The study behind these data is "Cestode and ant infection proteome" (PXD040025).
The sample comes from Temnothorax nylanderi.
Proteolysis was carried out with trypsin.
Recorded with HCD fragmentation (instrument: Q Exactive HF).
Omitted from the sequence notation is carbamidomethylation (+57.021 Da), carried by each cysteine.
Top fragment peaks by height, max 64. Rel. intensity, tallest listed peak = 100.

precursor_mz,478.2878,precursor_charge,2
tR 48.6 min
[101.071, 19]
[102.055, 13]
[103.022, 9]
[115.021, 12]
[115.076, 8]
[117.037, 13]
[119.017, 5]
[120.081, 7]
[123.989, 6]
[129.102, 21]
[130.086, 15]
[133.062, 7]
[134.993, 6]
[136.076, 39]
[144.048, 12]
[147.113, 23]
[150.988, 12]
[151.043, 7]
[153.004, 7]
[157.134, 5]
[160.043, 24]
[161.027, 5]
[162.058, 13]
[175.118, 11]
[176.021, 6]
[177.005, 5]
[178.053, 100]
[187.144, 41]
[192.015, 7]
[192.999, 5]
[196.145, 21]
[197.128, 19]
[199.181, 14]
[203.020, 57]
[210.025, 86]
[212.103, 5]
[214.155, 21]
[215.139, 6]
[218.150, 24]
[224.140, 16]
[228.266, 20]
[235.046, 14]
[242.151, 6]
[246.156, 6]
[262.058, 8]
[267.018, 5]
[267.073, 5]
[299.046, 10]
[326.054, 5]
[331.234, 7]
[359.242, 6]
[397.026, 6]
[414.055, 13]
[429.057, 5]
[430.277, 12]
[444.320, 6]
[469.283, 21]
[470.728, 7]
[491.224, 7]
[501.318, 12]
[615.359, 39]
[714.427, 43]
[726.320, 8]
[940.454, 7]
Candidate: QLVNAAIAR
Certainty: near certain, 99%
Not ruled out: -
Modifications: none
Formula: C41H74N14O12
Monoisotopic mass: 954.5611 Da
Bonds covered: 7 of 8
Protein: Protein spaetzle (DBV15_03948, A0A4S2JAS5)
Location: 184-192
Fragment matches: a1 (101.071), y1 (175.118), a2 (214.155), b2-H2O (224.140), b2 (242.151), y2 (246.156), y3 (359.242), y4 (430.277), parent-H2O²⁺ (469.283), y5 (501.318), y6 (615.359), y7 (714.427)